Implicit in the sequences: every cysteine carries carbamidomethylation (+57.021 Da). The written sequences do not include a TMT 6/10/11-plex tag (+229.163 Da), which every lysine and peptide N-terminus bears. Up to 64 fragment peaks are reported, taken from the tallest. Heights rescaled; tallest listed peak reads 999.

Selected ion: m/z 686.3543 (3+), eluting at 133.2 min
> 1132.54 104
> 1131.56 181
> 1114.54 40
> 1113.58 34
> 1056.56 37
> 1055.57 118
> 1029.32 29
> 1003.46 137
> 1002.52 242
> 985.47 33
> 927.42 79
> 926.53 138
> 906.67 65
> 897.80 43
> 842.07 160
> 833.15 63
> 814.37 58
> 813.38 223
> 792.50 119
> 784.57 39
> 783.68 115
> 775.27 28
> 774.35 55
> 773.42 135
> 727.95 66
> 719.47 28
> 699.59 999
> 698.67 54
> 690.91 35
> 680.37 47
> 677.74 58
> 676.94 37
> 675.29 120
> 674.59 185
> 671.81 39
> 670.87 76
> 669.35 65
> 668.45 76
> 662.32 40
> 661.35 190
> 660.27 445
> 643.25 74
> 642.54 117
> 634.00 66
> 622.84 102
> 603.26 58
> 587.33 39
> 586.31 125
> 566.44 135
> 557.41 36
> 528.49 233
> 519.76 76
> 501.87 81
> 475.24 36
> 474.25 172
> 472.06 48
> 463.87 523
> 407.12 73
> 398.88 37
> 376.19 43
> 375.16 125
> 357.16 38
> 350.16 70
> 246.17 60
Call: NQNINLENN(deam)LGEVEAR (0.70) / NQNINLEN(deam)NLGEVEAR (0.20)
The site of the modification is ambiguous.
Observed mass: 2056.041 Da
Peaks accounted for for the first candidate: 246.17 is y2; 375.16 is y3; 474.25 is y4; 603.26 is y5; 660.27 is y6; 773.42 is y7; 1002.52 is y9; 501.87 is y9++; 1131.56 is y10; 566.44 is y10++; 622.84 is y11++; 586.31 is b3; 813.38 is b5; 926.53 is b6; 463.87 is b6++; 1055.57 is b7; 528.49 is b7++; 699.59 is b10++; 792.50 is b12++; 842.07 is b13++; 357.16 is y3-H2O; 985.47 is y9-NH3; 1114.54 is y10-NH3; 783.68 is b12-H2O++; 376.19 is y3 isotope; 475.24 is y4 isotope; 587.33 is b3 isotope; 661.35 is y6 isotope; 774.35 is y7 isotope; 814.37 is b5 isotope; 927.42 is b6 isotope; 1003.46 is y9 isotope; 1056.56 is b7 isotope; 1132.54 is y10 isotope

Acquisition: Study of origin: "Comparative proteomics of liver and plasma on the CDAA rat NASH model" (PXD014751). Sample: Rattus norvegicus. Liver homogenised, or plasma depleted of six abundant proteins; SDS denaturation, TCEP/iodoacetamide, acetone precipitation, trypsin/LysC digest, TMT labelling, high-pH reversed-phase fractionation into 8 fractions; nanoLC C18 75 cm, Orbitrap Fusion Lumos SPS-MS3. Recorded for this sample: strain: Han Wistar (RjHan:WI); time: 12 weeks on diet; diet: CDAA and CSAA animals mixed in one TMT plex. The enzyme used for digestion was trypsin. Spectra were recorded on Orbitrap Fusion Lumos using CID fragmentation. Fragments were measured at unit resolution, so match them within 0.5 m/z.